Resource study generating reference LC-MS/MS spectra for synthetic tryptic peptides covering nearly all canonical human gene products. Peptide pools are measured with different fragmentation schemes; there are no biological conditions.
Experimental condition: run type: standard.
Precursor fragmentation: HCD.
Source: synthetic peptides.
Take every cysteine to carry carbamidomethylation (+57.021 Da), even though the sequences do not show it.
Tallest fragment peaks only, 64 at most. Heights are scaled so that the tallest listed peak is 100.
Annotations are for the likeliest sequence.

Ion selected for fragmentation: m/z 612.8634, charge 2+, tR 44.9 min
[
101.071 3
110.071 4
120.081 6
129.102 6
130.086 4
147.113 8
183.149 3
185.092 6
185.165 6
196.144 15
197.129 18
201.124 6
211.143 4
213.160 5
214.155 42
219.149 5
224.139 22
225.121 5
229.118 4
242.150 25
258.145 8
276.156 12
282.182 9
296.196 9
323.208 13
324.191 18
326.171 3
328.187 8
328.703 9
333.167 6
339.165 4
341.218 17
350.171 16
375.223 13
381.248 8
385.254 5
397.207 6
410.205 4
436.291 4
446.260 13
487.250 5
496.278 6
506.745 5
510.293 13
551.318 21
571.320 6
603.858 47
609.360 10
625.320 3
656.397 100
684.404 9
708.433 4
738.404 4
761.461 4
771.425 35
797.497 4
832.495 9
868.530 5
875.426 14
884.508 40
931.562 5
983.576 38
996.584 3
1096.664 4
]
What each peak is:
y1 147.113
y2 276.156
y3 375.223
y4 446.260
y6 656.397
y6(2+) 328.703
y7 771.425
y8 884.508
y9 983.576
y10 1096.664
b2 242.150
b3 341.218
y1-H2O 129.102
y1-NH3 130.086
y2-H2O 258.145
b2-H2O 224.139
b2-NH3 225.121
b3-H2O 323.208
b3-NH3 324.191
b4-H2O 436.291
b5-H2O 551.318
b7-H2O 761.461
b8-H2O 832.495
b9-H2O 931.562
a1 101.071
a2 214.155
parent-H2O(2+) 603.858
int(PL-CO) 183.149
int(LV-CO) 185.165
int(LD-CO) 201.124
int(PL) 211.143
int(LV) 213.160
int(LD) 229.118
int(PLA) 282.182
int(LDP) 326.171
int(VLD) 328.187
int(PLAV) 381.248
int(DPLA) 397.207
int(PLAVE) 510.293
Top hit: QLVLDPLAVEK (0.99)
Mods: none | Chemical formula: C56H97N13O17 | Mass error: -0.2 ppm | Share of listed intensity explained: 77% | Cleavages seen: 9 of 10 | Residues the ladder does not order: P6-L7